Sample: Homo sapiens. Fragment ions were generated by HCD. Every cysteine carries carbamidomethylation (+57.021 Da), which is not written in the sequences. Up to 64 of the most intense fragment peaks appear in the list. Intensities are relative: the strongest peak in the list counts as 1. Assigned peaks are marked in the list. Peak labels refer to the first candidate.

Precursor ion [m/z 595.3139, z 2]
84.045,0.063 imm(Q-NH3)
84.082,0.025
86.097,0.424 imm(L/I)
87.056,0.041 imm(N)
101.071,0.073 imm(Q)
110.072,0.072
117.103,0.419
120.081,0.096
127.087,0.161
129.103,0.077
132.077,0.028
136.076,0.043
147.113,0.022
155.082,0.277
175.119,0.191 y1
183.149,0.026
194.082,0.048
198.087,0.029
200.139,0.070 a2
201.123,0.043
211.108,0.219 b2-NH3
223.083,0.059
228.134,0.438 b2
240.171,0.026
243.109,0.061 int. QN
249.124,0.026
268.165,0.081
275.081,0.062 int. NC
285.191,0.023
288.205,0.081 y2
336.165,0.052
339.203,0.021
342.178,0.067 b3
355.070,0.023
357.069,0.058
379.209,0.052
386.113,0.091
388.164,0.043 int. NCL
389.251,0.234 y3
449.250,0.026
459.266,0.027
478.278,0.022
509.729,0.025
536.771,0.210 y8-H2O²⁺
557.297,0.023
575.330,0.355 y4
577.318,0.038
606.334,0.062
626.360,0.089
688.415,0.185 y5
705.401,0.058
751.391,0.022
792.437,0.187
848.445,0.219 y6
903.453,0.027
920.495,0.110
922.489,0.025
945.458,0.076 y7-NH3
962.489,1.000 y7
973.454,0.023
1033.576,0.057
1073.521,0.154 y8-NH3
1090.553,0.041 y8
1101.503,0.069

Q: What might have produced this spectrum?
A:
* VQNCLWTLR (confident, 99%)

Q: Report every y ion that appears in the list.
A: y1, y2, y3, y4, y5, y6, y7 and y8.

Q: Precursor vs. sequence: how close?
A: A theoretical m/z of 595.3110 puts the error at +4.9 ppm.